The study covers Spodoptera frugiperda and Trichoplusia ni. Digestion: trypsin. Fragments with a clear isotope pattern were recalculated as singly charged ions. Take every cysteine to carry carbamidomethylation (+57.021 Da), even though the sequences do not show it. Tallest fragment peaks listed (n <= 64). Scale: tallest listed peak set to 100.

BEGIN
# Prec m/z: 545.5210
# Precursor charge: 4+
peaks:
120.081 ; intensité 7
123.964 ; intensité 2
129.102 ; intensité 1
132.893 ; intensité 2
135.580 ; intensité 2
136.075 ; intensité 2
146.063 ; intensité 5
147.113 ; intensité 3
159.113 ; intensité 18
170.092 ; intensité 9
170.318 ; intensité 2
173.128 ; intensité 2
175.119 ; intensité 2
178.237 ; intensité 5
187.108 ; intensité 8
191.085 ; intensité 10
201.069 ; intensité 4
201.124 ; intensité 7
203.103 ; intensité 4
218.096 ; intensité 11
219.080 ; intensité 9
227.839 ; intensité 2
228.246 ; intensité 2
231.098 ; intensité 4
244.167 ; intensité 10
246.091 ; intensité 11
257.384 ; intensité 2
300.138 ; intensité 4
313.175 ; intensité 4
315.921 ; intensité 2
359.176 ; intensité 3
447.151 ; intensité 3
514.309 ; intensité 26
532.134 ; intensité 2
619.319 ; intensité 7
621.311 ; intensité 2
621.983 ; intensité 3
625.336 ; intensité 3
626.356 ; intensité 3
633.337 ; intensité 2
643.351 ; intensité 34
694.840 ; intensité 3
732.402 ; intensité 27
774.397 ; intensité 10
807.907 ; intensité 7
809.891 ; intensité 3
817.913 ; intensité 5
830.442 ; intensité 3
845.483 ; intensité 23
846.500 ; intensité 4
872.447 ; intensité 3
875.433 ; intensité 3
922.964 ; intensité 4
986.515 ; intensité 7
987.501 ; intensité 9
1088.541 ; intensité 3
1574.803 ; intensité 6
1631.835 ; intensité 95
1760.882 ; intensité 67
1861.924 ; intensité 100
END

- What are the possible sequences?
  MSVTEGGIRFPETMEGGRPK, 0.99

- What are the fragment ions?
  1861.924 (y17), 1631.835 (y15), 1760.882 (y16), 643.351 (y6), 514.309 (y5), 159.113 (int(SV-CO)), 774.397 (y7), 191.085 (a2), 244.167 (y2), 219.080 (b2), 187.108 (int(SV)), 120.081 (imm F), 201.124 (int(VT)), 807.907 (y15-NH3++), 1574.803 (y14), 313.175 (y6-H2O++), 231.098 (int(TE)), 203.103 (int(TE-CO)), 201.069 (b2-H2O), 300.138 (b3-H2O), 625.336 (y6-H2O), 875.433 (y8), 147.113 (y1), 621.311 (y17+++), 173.128 (int(VT-CO)), 129.102 (y1-H2O)

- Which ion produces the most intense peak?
  m/z 1861.924 represents y17, namely the last 17 residues (TEGGIRFPETMEGGRPK), charge 1+.

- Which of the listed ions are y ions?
  y1, y2, y5, y6, y7, y8, y14, y15, y16 and y17.

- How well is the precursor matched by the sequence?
  Error in ppm: -0.6 (calculated m/z 545.5213).